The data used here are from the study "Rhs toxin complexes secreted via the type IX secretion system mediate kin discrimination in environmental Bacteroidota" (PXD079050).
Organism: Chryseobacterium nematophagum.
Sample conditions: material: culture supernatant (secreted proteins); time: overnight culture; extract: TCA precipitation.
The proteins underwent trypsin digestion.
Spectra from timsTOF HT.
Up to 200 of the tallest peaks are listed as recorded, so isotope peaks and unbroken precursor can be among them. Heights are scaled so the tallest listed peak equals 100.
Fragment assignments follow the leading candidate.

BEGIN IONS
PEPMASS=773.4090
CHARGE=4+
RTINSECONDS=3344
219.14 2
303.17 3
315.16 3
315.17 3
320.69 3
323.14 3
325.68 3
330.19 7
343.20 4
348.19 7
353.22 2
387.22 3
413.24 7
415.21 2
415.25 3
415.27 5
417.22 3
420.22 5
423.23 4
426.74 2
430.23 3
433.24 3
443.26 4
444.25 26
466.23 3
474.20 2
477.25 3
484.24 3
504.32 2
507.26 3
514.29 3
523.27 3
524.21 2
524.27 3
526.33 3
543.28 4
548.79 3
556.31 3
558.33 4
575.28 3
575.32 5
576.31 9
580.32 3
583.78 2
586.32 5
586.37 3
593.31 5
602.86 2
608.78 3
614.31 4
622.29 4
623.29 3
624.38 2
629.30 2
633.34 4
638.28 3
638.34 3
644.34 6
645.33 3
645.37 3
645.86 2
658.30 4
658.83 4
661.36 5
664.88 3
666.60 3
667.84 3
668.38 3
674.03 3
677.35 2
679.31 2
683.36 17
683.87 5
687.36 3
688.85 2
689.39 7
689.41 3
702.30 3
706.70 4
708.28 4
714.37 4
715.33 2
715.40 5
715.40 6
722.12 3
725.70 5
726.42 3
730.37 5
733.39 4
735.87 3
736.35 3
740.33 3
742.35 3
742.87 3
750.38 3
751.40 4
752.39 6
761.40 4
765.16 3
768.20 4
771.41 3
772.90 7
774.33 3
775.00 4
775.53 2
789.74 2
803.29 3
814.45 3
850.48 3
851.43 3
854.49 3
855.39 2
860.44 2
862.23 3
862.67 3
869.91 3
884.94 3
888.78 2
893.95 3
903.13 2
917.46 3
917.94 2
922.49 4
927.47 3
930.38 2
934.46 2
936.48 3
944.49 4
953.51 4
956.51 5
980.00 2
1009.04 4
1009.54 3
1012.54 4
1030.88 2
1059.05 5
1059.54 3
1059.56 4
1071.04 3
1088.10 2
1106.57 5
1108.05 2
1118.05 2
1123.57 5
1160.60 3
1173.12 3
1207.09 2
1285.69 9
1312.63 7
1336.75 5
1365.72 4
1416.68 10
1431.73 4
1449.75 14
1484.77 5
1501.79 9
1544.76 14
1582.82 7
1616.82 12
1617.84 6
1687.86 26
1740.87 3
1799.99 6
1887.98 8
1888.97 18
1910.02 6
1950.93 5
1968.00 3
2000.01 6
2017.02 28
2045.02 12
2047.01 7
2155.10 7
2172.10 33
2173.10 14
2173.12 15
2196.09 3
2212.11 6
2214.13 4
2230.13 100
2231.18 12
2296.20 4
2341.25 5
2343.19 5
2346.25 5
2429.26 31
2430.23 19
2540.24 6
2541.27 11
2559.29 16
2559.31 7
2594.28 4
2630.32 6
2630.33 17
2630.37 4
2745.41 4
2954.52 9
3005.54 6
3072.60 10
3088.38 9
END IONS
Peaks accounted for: 444.25 (y4), 715.40 (y7), 953.51 (y9), 1365.72 (y13), 683.36 (y13++), 1616.82 (y15), 1687.86 (y16), 1887.98 (y18), 944.49 (y18++), 2017.02 (y19), 2230.13 (y22), 2430.23 (y24), 2559.29 (y25), 2630.32 (y26), 348.19 (b3), 661.36 (b6), 936.48 (y9-NH3), 1484.77 (y14-H2O), 2000.01 (y19-NH3), 2155.10 (y21-H2O), 2212.11 (y22-H2O), 1106.57 (y22-H2O++), 2541.27 (y25-H2O), 330.19 (b3-H2O), 443.26 (b4-H2O), 730.37 (b7-H2O), 2630.33 (b26-NH3), 315.17 (int(SLGG)), 683.87 (y13++ 13C), 1617.84 (y15 13C), 1888.97 (y18 13C)
Top hit: VFTLAESLGGVESLANHPALMTHASIPAEK
Estimated confidence: 90%
Matched intensity: 35%; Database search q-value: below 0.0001; Neutral mass: 3089.607 Da; Residues whose order the peaks leave open: V1-T3, S7-L8, G9-V11, S13-L14, N16-H17, P18-M21, T22-H23, A24-I26, P27-K30